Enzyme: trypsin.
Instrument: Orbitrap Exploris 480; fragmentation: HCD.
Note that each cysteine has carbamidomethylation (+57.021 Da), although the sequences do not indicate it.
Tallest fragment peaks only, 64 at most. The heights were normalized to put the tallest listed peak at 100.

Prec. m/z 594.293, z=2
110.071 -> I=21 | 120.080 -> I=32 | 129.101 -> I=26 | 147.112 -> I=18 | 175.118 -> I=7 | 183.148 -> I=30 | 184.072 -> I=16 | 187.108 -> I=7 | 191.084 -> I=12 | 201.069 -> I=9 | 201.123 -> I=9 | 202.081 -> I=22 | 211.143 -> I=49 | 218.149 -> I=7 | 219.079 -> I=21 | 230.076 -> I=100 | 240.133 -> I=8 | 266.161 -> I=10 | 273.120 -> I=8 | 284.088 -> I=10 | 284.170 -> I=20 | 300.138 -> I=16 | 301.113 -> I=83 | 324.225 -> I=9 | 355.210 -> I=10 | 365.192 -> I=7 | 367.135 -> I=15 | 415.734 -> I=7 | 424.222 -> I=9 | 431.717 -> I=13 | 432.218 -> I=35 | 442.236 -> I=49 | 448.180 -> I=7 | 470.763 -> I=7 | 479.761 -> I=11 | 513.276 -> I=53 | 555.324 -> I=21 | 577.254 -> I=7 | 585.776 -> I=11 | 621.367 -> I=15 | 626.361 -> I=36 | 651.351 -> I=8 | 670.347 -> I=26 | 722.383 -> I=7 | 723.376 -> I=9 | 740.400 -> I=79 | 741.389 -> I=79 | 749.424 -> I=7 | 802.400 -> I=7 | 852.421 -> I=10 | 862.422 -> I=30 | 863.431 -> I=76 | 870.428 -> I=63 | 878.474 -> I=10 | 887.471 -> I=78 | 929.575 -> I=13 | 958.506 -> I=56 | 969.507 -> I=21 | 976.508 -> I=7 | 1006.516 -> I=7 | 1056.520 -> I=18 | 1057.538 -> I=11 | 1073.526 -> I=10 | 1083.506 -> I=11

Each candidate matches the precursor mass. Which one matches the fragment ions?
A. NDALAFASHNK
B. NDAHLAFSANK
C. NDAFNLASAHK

NDAFNLASAHK, listed as C. Match counts for b and y ions: 7 for A, 7 for B and 14 for C.

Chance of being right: 99%
Peak annotations: 110.07 (immonium H), 120.08 (immonium F), 129.10 (y1-18), 147.11 (y1), 202.08 (a2), 230.08 (b2), 266.16 (y2-18), 273.12 (a3), 284.09 (b3-17), 284.17 (y2), 301.11 (b3), 355.21 (y3), 424.22 (y4-18), 442.24 (y4), 448.18 (b4), 479.76 (y9(2+)), 513.28 (y5), 585.78 (precursor-17(2+)), 626.36 (y6), 722.38 (y7-18), 723.38 (y7-17), 740.40 (y7), 887.47 (y8), 958.51 (y9), 1056.52 (y10-17), 1073.53 (y10)